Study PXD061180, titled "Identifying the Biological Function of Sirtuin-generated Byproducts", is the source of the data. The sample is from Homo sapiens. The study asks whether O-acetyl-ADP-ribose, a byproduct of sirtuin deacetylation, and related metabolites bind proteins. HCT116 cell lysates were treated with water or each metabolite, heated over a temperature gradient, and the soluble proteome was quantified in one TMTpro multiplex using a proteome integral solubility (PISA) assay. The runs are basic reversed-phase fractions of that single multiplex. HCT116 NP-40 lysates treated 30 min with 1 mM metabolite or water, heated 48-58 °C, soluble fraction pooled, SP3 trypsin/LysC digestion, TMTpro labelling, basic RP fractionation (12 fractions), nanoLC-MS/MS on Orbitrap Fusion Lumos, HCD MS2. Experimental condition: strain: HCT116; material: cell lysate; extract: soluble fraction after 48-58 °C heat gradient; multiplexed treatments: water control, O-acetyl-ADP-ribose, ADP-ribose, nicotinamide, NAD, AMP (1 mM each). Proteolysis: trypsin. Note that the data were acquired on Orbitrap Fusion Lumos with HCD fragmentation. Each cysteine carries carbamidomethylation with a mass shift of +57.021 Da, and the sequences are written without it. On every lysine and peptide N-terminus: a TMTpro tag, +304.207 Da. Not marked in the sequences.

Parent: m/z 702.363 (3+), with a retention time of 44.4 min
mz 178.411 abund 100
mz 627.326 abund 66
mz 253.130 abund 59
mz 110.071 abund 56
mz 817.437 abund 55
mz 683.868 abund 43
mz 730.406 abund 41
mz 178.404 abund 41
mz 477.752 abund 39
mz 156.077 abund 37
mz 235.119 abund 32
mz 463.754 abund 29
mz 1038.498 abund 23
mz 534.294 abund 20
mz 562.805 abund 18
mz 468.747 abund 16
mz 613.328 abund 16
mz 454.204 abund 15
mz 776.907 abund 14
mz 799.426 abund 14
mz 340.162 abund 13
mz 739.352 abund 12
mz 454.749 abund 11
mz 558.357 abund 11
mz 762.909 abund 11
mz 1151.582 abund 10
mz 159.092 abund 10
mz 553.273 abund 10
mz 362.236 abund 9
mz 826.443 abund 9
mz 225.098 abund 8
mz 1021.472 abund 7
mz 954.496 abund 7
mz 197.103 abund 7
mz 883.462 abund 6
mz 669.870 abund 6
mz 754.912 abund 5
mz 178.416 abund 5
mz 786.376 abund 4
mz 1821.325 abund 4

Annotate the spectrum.
m/z 110.071: immonium H
m/z 156.077: y1
m/z 159.092: immonium W
m/z 197.103: int. SH-CO
m/z 225.098: int. SH
m/z 235.119: y2-H2O
m/z 253.130: y2
m/z 340.162: y3
m/z 362.236: b1
m/z 454.204: y4
m/z 468.747: b7-H2O++
m/z 477.752: b7++
m/z 534.294: b8++
m/z 553.273: y5
m/z 558.357: b3
m/z 562.805: b9++
m/z 627.326: b10++
m/z 683.868: b11++
m/z 730.406: b5
m/z 739.352: y6
m/z 776.907: b12++
m/z 799.426: b6-H2O
m/z 817.437: b6
m/z 826.443: b13++
m/z 883.462: b14++
m/z 954.496: b7
m/z 1021.472: y9-NH3
m/z 1038.498: y9
m/z 1151.582: y10

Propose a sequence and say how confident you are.
GPVGDSHLGEIWVNSPH, 99%

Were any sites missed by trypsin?
Zero missed sites.